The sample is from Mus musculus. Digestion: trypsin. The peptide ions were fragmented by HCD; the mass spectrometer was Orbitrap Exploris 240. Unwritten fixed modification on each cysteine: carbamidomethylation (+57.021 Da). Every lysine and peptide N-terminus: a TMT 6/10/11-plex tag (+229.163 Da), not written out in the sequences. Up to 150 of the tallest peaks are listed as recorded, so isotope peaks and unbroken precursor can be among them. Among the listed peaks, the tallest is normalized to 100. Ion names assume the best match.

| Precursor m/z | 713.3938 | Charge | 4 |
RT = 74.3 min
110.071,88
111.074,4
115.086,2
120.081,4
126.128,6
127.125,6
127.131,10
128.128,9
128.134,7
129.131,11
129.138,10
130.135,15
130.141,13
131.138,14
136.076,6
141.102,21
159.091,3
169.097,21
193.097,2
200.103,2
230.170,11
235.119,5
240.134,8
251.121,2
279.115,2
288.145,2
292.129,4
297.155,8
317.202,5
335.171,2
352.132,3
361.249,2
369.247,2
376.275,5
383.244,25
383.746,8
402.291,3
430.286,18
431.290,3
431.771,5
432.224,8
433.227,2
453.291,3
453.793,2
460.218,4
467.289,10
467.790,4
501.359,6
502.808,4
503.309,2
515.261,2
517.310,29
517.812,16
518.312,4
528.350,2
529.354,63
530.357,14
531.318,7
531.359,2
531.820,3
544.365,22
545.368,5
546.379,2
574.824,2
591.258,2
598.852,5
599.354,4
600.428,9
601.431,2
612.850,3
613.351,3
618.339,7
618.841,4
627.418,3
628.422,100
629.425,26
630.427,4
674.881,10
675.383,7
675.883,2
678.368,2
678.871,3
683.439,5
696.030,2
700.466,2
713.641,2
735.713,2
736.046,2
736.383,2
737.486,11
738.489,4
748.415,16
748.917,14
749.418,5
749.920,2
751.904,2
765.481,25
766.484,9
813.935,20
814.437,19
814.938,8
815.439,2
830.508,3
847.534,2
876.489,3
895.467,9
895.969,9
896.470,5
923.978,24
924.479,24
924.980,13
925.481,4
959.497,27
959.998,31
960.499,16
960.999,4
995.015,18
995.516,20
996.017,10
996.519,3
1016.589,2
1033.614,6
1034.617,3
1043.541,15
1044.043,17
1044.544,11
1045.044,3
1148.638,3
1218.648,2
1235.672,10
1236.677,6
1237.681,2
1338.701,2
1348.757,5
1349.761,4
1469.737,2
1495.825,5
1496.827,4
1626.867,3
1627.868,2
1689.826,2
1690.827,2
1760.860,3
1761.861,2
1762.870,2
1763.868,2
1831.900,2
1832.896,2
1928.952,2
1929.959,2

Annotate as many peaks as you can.
110.071,immonium H
111.074,immonium H iso1
120.081,immonium F
126.128,tag reporter
127.125,tag reporter
127.131,tag reporter
128.128,tag reporter
128.134,tag reporter
129.131,tag reporter
129.138,tag reporter
130.135,tag reporter
130.141,tag reporter
131.138,tag reporter
136.076,immonium Y
141.102,PA-CO internal
159.091,immonium W
169.097,PA internal
200.103,AAG internal
230.170,intact tag
235.119,HP internal
240.134,PAA internal
251.121,MF-CO internal
279.115,MF internal
292.129,AGY internal
297.155,PAAG internal
317.202,b1
352.132,GYM internal
376.275,y1
383.244,b5^2
383.746,b5^2 iso1
402.291,a2
430.286,b2
431.290,b2 iso1
431.771,b6^2
460.218,PAAGY internal
467.289,b7^2
467.790,b7^2 iso1
501.359,a3
502.808,b8^2
503.309,b8^2 iso1
517.310,y6^2
517.812,y6^2 iso1
518.312,y6^2 iso2
529.354,b3
530.357,b3 iso1
531.318,b9^2
531.359,b3 iso2
531.820,b9^2 iso1
544.365,y3
545.368,y3 iso1
574.824,y7^2
591.258,PAAGYM internal
600.428,a4
601.431,a4 iso1
612.850,b10^2
613.351,b10^2 iso1
618.339,y8^2
618.841,y8^2 iso1
628.422,b4
629.425,b4 iso1
630.427,b4 iso2
674.881,y9^2
675.383,y9^2 iso1
675.883,y9^2 iso2
678.368,b11^2
678.871,b11^2 iso1
683.439,y4-NH3
696.030,y16^3
700.466,y4
737.486,a5
738.489,a5 iso1
748.415,y10^2
748.917,y10^2 iso1
749.418,y10^2 iso2
749.920,y10^2 iso3
751.904,b12^2
765.481,b5
766.484,b5 iso1
813.935,y11^2
814.437,y11^2 iso1
814.938,y11^2 iso2
815.439,y11^2 iso3
830.508,y5-NH3
847.534,y5
895.467,y12^2
895.969,y12^2 iso1
896.470,y12^2 iso2
923.978,y13^2
924.479,y13^2 iso1
924.980,y13^2 iso2
925.481,y13^2 iso3
959.497,y14^2
959.998,y14^2 iso1
960.499,y14^2 iso2
960.999,y14^2 iso3
995.015,y15^2
995.516,y15^2 iso1
996.017,y15^2 iso2
996.519,y15^2 iso3
1016.589,y6-NH3
1033.614,y6
1034.617,y6 iso1
1043.541,y16^2
1044.043,y16^2 iso1
1044.544,y16^2 iso2
1045.044,y16^2 iso3
1148.638,y7
1218.648,y8-NH3
1235.672,y8
1236.677,y8 iso1
1237.681,y8 iso2
1348.757,y9
1349.761,y9 iso1
1495.825,y10
1496.827,y10 iso1
1626.867,y11
1627.868,y11 iso1

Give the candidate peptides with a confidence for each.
{"SIVVHPAAGYMFLSDWFRPAK": "near certain, 99%"}

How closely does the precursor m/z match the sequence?
Against the calculated m/z of 713.3937, the error is +0.2 ppm.

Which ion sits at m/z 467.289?
The peak at m/z 467.289 is b7^2: the first 7 residues (SIVVHPA), charge 2+.

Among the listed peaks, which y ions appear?
y1, y3, y4, y5, y6, y7, y8, y9, y10, y11, y12, y13, y14, y15 and y16.

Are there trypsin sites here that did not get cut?
No.